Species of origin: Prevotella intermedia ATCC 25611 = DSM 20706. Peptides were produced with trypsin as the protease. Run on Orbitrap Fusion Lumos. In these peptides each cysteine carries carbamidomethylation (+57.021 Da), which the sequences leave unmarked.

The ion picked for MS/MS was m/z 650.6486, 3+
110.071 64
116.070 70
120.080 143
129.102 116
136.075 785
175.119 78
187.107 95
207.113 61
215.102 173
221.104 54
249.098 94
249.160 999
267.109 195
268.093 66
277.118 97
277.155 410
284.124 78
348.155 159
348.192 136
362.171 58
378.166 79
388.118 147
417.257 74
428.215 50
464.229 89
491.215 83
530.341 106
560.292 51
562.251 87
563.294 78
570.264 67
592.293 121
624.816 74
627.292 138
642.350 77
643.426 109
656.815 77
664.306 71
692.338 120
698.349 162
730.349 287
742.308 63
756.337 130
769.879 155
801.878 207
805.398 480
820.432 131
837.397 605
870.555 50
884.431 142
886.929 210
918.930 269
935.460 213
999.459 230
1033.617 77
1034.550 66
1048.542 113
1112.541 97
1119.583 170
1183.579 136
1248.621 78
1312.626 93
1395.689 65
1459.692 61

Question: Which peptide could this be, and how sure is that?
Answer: IYAE[Methyl]FEALDKEYAAM[Oxidation]R
Certainty: 90%

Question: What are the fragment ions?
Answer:
ion	m/z
y1	175.119
y4	464.229
y5	627.292
y6	756.337
y7	884.431
y8	999.459
y9	1112.541
y10	1183.579
y10²⁺	592.293
y11	1312.626
y11²⁺	656.815
y12	1459.692
y12²⁺	730.349
y13²⁺	801.878
y14²⁺	837.397
y15²⁺	918.930
b2	277.155
b3	348.192
y5-CH4SO	563.294
y6-CH4SO	692.338
y7-CH4SO	820.432
y8-CH4SO	935.460
y9-CH4SO	1048.542
y10-CH4SO	1119.583
y10-CH4SO²⁺	560.292
y11-CH4SO	1248.621
y11-CH4SO²⁺	624.816
y12-CH4SO	1395.689
y12-CH4SO²⁺	698.349
y13-CH4SO²⁺	769.879
y14-CH4SO²⁺	805.398
y15-CH4SO²⁺	886.929
a2	249.160
internal AE[Methyl]-CO	187.107
internal AE[Methyl]	215.102
internal FE	277.118
internal FEA	348.155
internal AE[Methyl]F	362.171
internal YAE[Methyl]	378.166
internal AE[Methyl]FE	491.215
imm F	120.080
imm Y	136.075